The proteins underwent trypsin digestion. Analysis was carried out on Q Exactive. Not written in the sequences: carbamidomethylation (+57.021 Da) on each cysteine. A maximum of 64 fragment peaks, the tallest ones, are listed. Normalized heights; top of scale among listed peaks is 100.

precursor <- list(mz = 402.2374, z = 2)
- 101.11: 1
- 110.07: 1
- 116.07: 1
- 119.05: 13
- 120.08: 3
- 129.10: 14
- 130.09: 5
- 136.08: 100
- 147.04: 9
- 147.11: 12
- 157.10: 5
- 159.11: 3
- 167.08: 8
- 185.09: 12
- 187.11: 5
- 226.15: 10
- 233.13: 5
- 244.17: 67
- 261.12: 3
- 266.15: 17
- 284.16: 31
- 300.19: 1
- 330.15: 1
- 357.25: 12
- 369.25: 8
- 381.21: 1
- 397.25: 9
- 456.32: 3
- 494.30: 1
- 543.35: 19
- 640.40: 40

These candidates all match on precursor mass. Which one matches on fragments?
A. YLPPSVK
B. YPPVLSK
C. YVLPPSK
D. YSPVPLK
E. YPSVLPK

Candidate E. Per candidate, the matched b and y ions number 2 for A, 4 for B, 2 for C, 4 for D and 7 for E.

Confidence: 0.99
Annotation: {"101.11": "immonium K", "129.10": "y1-H2O+", "130.09": "y1-NH3+", "136.08": "immonium Y", "147.11": "y1+", "157.10": "internal PS-CO", "159.11": "internal SV-CO", "167.08": "internal PS-H2O", "185.09": "internal PS", "187.11": "internal SV", "226.15": "y2-H2O+", "233.13": "a2+", "244.17": "y2+", "261.12": "b2+", "266.15": "internal PSV-H2O", "284.16": "internal PSV", "300.19": "internal SVL", "330.15": "b3-H2O+", "357.25": "y3+", "397.25": "internal PSVL", "456.32": "y4+", "494.30": "internal PSVLP", "543.35": "y5+", "640.40": "y6+"}